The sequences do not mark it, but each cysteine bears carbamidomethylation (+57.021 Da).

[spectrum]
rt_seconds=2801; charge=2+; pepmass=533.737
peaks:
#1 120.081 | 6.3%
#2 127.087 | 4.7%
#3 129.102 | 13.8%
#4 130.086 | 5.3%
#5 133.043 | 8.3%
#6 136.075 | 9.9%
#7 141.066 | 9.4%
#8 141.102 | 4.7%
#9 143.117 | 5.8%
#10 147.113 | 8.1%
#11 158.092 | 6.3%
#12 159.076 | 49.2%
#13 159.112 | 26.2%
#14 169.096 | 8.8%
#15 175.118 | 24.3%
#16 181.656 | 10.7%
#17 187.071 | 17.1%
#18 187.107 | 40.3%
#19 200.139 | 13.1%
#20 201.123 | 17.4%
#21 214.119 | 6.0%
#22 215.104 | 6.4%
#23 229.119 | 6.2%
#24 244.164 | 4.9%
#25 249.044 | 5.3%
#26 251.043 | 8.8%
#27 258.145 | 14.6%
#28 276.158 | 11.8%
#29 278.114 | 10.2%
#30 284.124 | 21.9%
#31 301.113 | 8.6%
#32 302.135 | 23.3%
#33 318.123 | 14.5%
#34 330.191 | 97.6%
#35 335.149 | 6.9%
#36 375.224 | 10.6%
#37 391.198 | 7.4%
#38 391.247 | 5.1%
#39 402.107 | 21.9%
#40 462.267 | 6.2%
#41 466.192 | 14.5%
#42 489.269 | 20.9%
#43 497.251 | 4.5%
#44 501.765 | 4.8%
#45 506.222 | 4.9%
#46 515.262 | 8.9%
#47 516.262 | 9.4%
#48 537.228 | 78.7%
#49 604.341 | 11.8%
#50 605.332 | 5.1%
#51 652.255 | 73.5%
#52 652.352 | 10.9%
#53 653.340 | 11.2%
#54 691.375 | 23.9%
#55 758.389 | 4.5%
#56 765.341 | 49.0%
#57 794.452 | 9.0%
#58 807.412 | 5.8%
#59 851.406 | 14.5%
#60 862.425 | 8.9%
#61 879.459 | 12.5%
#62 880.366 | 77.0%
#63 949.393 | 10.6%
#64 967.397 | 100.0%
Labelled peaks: 175.12 -> y(1); 335.15 -> y(2); 466.19 -> y(3); 537.23 -> y(4); 652.26 -> y(5); 765.34 -> y(6); 880.37 -> y(7); 967.40 -> y(8); 187.11 -> b(2); 302.14 -> b(3); 158.09 -> y(1)-NH3; 318.12 -> y(2)-NH3; 949.39 -> y(8)-H2O; 169.10 -> b(2)-H2O; 284.12 -> b(3)-H2O; 159.11 -> a(2); 201.12 -> internal DL-CO; 229.12 -> internal DL; 133.04 -> immonium C(cam)
First choice: VSDLDAMCR (99%)
Modified residues: only the fixed ones
Molecular formula: C41H71N13O16S2
Calculated monoisotopic mass: 1065.4583 Da
Bonds covered: 8 of 8
Taxon: Mycobacterium tuberculosis
Order not fixed by the main ion series: none
Probable co-eluting peptide: DANLYNVEK, 2+, precursor 533.26. Ions: 147.11 -> y(1); 187.07 -> b(2); 276.16 -> y(2); 301.11 -> b(3); 375.22 -> y(3); 489.27 -> y(4); 879.46 -> y(7)

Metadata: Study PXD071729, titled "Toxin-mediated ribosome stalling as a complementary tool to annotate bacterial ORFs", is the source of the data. The biological source of the sample is Mycobacterium tuberculosis H37Rv. Proteolysis: trypsin. The experiment used Orbitrap Eclipse as its mass spectrometer.